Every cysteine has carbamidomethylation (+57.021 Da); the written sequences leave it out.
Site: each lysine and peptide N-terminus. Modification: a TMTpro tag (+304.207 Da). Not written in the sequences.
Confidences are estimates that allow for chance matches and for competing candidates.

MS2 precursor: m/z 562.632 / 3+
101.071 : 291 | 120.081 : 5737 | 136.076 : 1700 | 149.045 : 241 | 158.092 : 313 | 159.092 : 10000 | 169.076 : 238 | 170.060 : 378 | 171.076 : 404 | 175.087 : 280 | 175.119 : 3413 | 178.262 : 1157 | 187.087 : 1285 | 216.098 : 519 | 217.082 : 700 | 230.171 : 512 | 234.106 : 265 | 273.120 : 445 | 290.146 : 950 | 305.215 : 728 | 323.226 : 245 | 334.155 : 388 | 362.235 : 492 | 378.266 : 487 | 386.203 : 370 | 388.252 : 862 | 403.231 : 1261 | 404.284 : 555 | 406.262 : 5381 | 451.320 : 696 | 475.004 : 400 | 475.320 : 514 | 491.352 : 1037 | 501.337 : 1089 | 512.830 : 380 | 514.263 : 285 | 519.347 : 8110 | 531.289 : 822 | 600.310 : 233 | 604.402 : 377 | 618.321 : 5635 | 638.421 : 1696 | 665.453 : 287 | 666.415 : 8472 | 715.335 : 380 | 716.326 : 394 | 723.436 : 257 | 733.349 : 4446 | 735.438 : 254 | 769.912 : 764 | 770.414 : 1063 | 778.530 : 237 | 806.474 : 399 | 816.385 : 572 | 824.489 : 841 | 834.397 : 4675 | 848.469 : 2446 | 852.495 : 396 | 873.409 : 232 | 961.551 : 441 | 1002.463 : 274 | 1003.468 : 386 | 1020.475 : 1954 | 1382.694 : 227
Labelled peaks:
imm W	159.092
b3	666.415
b2	519.347
imm F	120.081
y5	618.321
b1	406.262
y7	834.397
y6	733.349
y1	175.119
y8	1020.475
a3	638.421
y3	403.231
b2-H2O	501.337
a2	491.352
y2	290.146
y4	531.289
intact tag	305.215
int. TD	217.082
y7-H2O	816.385
int. SQ	216.098
a1	378.266
y2-NH3	273.120
b4	852.495
y6-NH3	716.326
int. FW	334.155
y6-H2O	715.335
y3-NH3	386.203
y1-NH3	158.092
imm Q	101.071
y4-NH3	514.263
y8-H2O	1002.463
y5-H2O	600.310
Top candidate: TIFWTDSQLDR - very strong, 99%
Formula: C70[13C]7H117N17[15N]2O23
Theoretical neutral mass: 1684.8745 Da
Matched intensity: 79%
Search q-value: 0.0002
Taxon: Mus musculus
Order not shown by the fragments: none

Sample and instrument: Species of origin: Mus musculus. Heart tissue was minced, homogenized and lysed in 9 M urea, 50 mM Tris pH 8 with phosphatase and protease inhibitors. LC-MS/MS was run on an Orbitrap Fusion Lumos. Sample conditions: material: heart. The digestion used trypsin. Acquisition: HCD on Orbitrap Fusion Lumos.